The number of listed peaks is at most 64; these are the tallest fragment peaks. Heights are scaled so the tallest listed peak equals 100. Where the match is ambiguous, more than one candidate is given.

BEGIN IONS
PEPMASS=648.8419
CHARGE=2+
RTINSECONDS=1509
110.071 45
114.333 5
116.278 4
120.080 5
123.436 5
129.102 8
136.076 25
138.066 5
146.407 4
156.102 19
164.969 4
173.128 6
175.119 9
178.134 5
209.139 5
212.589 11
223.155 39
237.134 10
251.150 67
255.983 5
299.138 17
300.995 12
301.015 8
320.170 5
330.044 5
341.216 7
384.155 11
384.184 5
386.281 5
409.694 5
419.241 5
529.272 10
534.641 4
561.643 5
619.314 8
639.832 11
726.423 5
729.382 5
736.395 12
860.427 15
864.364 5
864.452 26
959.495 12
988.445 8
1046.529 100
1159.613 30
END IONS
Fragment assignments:
175.12  y1
529.27  y5
729.38  y6
860.43  y7
959.50  y8
1046.53  y9
1159.61  y10
251.15  b2
384.18  y3-17
320.17  b3-18
419.24  b4-18
223.16  a2
639.83  precursor-18^2
110.07  imm H
Putative peptide: HLSVMK(+72.02)GAPER
Conf.: 0.90
Mods: lactylation on K6
Elemental formula: C55H93N17O17S
Calculated monoisotopic mass: 1295.6656 Da
Mass error: +2.8 ppm
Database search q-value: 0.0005
Order not shown by the fragments: G7-E10

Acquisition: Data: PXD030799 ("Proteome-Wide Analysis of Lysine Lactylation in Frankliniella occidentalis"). Source organism: Frankliniella sp. BIOUG14947-G11. The digest was prepared with trypsin. The fragmentation method was HCD, and the measurements were made on Q Exactive HF.